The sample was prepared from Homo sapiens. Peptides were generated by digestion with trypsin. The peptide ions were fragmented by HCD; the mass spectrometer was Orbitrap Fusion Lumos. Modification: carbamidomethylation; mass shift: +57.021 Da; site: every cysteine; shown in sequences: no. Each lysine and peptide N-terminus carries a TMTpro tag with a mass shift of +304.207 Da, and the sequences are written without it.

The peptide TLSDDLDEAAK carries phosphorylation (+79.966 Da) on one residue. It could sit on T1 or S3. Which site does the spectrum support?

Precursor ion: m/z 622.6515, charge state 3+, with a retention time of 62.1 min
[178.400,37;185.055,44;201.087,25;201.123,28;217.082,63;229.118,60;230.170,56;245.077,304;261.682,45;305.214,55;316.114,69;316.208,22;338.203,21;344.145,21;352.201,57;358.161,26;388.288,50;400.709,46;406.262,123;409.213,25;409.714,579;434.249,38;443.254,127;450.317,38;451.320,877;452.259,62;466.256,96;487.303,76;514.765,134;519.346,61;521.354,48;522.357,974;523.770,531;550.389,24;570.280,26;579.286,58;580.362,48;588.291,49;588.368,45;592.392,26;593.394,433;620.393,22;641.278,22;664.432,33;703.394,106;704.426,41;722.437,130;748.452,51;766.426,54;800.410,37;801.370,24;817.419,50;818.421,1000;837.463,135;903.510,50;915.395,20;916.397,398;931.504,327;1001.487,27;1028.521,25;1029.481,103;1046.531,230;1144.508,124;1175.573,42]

Position of the modification: S3. Written out: TLS(ph)DDLDEAAK. b1 at 406.262 and b2 at 519.346: consistent with S3, not with T1.

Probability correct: 99%
Labelled peaks:
| m/z | ion |
|---|---|
| 451.320 | y1 +K |
| 522.357 | y2 +A |
| 261.682 | y2(2+) |
| 593.394 | y3 +A |
| 722.437 | y4 +E |
| 837.463 | y5 +D |
| 406.262 | b1 +T |
| 519.346 | b2 +L |
| 801.370 | b4 +S(ph)D |
| 916.397 | b5 +D |
| 1029.481 | b6 +L |
| 1144.508 | b7 +D |
| 704.426 | y4-H2O |
| 588.368 | b3-H3PO4 |
| 703.394 | b4-H3PO4 |
| 818.421 | b5-H3PO4 |
| 931.504 | b6-H3PO4 |
| 1046.531 | b7-H3PO4 |
| 1175.573 | b8-H3PO4 |
| 1001.487 | a6 |
| 201.087 | internal-EA |
| 201.123 | internal-DL-CO |
| 217.082 | internal-DE-CO |
| 229.118 | internal-DL |
| 245.077 | internal-DE |
| 316.114 | internal-DEA |
| 344.145 | internal-DDL |
| 358.161 | internal-LDE |
| 305.214 | whole tag |